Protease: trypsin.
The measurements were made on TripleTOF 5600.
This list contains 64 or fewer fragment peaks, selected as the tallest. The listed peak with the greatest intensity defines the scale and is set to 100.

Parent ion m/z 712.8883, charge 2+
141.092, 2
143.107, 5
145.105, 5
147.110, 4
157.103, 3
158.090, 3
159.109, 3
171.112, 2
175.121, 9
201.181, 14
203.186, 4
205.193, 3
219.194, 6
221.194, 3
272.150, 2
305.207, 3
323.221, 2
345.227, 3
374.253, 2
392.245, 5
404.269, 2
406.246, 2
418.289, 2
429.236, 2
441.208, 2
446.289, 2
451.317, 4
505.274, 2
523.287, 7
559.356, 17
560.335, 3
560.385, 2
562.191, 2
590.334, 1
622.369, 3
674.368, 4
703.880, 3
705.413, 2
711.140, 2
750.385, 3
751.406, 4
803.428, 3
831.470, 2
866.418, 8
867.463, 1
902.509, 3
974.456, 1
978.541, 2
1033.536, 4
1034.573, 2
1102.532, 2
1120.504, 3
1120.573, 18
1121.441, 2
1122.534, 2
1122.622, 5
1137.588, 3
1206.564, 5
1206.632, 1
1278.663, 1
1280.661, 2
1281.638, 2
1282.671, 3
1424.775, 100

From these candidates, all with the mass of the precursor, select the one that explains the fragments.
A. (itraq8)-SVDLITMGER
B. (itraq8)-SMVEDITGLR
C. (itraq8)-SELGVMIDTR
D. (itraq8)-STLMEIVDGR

Answer: B, (itraq8)-SMVEDITGLR. The counts of b and y ions that match are 3 for A, 11 for B, 4 for C and 3 for D.

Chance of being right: 0.99
Ions assigned:
ion	m/z
y_1	175.121
y_3	345.227
y_5	559.356
y_7	803.428
y_8	902.509
y_9	1033.536
b_1	392.245
b_2	523.287
b_4	751.406
b_5	866.418
b_8	1137.588
y_1-NH3	158.090
b_2-H2O	505.274
precursor-H2O^2	703.880
precursor	1424.775